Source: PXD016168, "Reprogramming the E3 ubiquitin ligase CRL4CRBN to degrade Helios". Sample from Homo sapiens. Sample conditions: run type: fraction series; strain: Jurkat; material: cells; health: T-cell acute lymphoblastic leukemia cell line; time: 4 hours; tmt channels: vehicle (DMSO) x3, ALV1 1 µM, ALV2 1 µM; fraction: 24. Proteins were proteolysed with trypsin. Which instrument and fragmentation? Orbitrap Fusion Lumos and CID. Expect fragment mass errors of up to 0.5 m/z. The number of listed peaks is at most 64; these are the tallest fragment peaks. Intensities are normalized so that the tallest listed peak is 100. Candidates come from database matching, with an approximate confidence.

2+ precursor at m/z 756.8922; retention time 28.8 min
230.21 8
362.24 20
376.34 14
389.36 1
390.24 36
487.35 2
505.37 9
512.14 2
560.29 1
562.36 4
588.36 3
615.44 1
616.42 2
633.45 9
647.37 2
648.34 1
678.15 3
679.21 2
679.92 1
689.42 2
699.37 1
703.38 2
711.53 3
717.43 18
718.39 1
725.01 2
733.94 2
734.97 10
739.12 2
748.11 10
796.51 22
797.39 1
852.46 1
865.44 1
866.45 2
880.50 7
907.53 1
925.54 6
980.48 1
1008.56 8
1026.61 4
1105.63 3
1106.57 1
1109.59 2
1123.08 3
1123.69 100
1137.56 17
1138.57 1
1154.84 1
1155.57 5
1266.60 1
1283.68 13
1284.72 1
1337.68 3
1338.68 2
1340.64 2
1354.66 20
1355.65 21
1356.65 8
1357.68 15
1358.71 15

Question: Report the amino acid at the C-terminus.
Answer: That is lysine (K).

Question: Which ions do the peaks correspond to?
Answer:
m/z 1123.69: y7
m/z 390.24: b1
m/z 796.51: y4
m/z 362.24: a1
m/z 717.43: b4
m/z 1137.56: b7
m/z 376.34: y1
m/z 748.11: precursor-18^2+
m/z 633.45: y3
m/z 505.37: y2
m/z 880.50: b5
m/z 925.54: y5
m/z 562.36: y7^2+
m/z 1026.61: y6
m/z 588.36: b3
m/z 1105.63: y7-18
m/z 689.42: a4
m/z 616.42: y3-17
m/z 1138.57: b7 M+1
m/z 718.39: b4 M+1
m/z 797.39: y4 M+1

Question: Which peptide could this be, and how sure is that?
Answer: (+229.16)-C(+57.02)PTEYQEK(+229.16)
Probability: 0.99

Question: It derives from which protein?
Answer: G-protein coupled receptor-associated protein LMBRD2 (LMBRD2, Q68DH5), residues 275 to 282.

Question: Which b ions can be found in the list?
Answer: b1, b3, b4, b5 and b7.